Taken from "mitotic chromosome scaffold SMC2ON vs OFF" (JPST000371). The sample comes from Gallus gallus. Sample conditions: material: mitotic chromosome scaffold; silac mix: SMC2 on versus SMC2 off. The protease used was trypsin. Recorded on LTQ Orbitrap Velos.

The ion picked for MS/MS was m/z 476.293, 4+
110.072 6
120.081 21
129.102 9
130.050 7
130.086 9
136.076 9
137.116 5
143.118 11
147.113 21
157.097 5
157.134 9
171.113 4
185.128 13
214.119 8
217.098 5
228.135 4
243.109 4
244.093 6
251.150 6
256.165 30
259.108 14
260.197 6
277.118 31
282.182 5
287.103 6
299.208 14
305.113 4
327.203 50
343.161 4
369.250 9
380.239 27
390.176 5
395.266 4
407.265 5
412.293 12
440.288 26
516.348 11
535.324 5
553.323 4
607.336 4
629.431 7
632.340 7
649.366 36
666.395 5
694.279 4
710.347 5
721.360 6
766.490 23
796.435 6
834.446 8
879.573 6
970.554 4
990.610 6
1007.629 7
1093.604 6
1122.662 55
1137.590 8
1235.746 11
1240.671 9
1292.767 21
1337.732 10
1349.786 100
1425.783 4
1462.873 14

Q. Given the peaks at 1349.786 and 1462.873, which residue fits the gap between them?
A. They sit 113.087 apart, and that matches leucine or isoleucine (L/I) (residue mass 113.084).

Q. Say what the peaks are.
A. 380.24 is y4; 516.35 is y5; 629.43 is y6; 766.49 is y7; 879.57 is y8; 1007.63 is y9; 1122.66 is y10; 1235.75 is y11; 1292.77 is y12; 1349.79 is y13; 1462.87 is y14; 185.13 is b2; 256.17 is b3; 327.20 is b4; 440.29 is b5; 137.12 is y1-H2O; 990.61 is y9-NH3; 553.32 is y10-NH3 2+; 666.40 is y13-H2O 2+; 157.13 is a2; 299.21 is a4; 412.29 is a5; 143.12 is internal LG-CO; 171.11 is internal LG; 214.12 is internal AAA; 228.14 is internal LGG; 244.09 is internal DQ; 251.15 is internal IH; 343.16 is internal GGID; 369.25 is internal AAIL; 110.07 is immonium H

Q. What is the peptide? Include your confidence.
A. LAAAILGGIDQIHIK[+8.0142]PGAK[+8.0142]
Match confidence: high

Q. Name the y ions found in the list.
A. y4, y5, y6, y7, y8, y9, y10, y11, y12, y13 and y14.

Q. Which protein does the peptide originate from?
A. rRNA 2'-O-methyltransferase fibrillarin (A0A8V0X950), residues 34 to 52 (not unique: other genes encoding it, 2).